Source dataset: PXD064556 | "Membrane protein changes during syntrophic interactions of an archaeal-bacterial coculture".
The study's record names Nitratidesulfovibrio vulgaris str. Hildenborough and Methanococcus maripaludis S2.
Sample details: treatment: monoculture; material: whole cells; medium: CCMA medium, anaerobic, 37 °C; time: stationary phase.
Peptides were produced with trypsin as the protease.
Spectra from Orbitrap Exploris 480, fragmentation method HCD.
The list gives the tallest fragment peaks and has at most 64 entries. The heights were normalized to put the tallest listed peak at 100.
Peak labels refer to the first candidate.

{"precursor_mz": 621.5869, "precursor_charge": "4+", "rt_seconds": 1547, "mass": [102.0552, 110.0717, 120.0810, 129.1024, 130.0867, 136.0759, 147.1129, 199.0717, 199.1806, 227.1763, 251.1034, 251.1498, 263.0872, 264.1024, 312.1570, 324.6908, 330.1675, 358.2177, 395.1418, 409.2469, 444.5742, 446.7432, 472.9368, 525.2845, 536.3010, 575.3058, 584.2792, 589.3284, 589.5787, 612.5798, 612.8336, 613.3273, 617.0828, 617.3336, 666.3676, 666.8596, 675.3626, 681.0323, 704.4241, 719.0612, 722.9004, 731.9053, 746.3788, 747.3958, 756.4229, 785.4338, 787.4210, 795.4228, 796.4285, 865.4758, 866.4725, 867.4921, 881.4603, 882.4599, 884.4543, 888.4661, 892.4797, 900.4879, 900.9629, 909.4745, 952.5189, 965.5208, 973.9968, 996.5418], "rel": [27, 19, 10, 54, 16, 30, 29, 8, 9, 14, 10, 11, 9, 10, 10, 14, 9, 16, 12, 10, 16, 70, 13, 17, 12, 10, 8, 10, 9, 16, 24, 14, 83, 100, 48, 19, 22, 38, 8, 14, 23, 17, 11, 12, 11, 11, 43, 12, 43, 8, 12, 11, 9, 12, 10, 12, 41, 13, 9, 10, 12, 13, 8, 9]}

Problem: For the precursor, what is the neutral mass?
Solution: M = (m/z − 1.00728) × 4 = 2482.318 Da.

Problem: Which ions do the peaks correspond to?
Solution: 147.1129: y1 +K; 409.2469: y3 +YV; 795.4228: y6 +EEK; 892.4797: y7 +P; 446.7432: y7^2+; 888.4661: y14^2+; 952.5189: y15^2+ +K; 681.0323: y16^3+ +H; 756.4229: y18^3+ +LI; 785.4338: y19^3+ +S; 589.3284: y19^4+; 330.1675: b3 +ESL; 675.3626: b11^2+; 731.9053: b12^2+ +I; 796.4285: b13^2+ +E; 909.4745: b15^2+ +PE; 973.9968: b16^2+ +E; 129.1024: y1-H2O; 130.0867: y1-NH3; 324.6908: y5-H2O^2+; 199.0717: b2-H2O; 312.1570: b3-H2O; 666.3676: b11-H2O^2+; 666.8596: b11-NH3^2+; 722.9004: b12-H2O^2+; 787.4210: b13-H2O^2+; 900.9629: b15-NH3^2+; 102.0552: a1; 617.0828: precursor-H2O^4+; 617.3336: precursor-NH3^4+; 199.1806: int LI-CO; 227.1763: int LI; 251.1498: int IH; 746.3788: int PEEKYV; 110.0717: immonium H; 136.0759: immonium Y; 589.5787: y19^4+ iso1

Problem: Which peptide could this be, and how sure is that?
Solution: ESLIHKIERNEIEPEEKYVK, probability 99%